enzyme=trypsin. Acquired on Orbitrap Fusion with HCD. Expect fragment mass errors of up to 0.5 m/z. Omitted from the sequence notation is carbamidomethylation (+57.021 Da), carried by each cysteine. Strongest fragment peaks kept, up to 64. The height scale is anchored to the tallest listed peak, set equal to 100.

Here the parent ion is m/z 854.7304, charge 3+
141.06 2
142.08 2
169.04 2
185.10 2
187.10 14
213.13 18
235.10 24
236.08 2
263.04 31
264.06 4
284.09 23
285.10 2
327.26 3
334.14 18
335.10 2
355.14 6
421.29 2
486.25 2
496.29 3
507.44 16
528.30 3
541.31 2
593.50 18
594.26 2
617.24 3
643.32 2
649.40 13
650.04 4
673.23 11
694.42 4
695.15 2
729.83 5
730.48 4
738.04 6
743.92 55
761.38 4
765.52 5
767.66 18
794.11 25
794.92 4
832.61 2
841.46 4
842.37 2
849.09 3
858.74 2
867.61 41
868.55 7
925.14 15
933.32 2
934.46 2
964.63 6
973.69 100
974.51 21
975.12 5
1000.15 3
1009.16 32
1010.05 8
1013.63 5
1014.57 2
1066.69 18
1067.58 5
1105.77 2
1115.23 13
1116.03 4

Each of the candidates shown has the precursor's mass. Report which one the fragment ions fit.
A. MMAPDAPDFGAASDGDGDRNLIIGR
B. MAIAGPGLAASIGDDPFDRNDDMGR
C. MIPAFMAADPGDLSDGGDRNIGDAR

A
In terms of matched b and y ions, the counts are 18 for A, 2 for B and 4 for C.

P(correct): 0.99
Peak assignments:
235.10 a(2)
263.04 b(2)
327.26 y(3)-H2O
334.14 b(3)
421.29 y(7)++
507.44 y(9)++
593.50 y(11)++
617.24 b(6)
649.40 y(19)+++
673.23 y(20)+++
694.42 y(13)++
729.83 y(14)++
743.92 y(22)+++
765.52 y(15)++
767.66 y(23)+++
794.11 y(16)++
841.46 y(7)
842.37 y(7) isotope
867.61 y(17)++
925.14 y(18)++
973.69 y(19)++
1009.16 y(20)++
1013.63 y(9)
1014.57 y(9) isotope
1066.69 y(21)++
1115.23 y(22)++